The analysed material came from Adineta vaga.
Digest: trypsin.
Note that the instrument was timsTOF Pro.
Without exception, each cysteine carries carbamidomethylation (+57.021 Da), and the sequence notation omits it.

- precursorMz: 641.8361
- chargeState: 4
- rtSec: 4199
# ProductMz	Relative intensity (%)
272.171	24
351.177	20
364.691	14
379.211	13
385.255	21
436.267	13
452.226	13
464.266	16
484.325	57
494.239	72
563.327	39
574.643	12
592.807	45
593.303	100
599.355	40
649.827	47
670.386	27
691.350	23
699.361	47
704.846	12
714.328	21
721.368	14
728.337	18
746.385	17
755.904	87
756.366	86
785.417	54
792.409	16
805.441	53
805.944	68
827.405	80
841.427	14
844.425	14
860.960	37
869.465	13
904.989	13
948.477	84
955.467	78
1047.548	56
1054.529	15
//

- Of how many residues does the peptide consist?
  The peptide has 22 residues.

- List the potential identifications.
  IQHDVYAQVLVNHVYDADVLPR
Confidence: 99%
Close rivals: -

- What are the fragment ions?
  272.17 → y2
385.26 → y3
484.33 → y4
599.36 → y5
670.39 → y6
785.42 → y7
948.48 → y8
1047.55 → y9
592.81 → y10++
649.83 → y11++
699.36 → y12++
755.90 → y13++
805.44 → y14++
869.47 → y15++
904.99 → y16++
379.21 → b3
494.24 → b4
593.30 → b5
756.37 → b6
827.41 → b7
955.47 → b8
1054.53 → b9
860.96 → y15-NH3++
351.18 → int(VNH)
805.94 → y14++ M+1

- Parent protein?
  DUF4211 domain-containing protein (EDS130_LOCUS35228, A0A815Z375, Adineta ricciae), residues 652 to 673 (not unique: other genes encoding it, 10).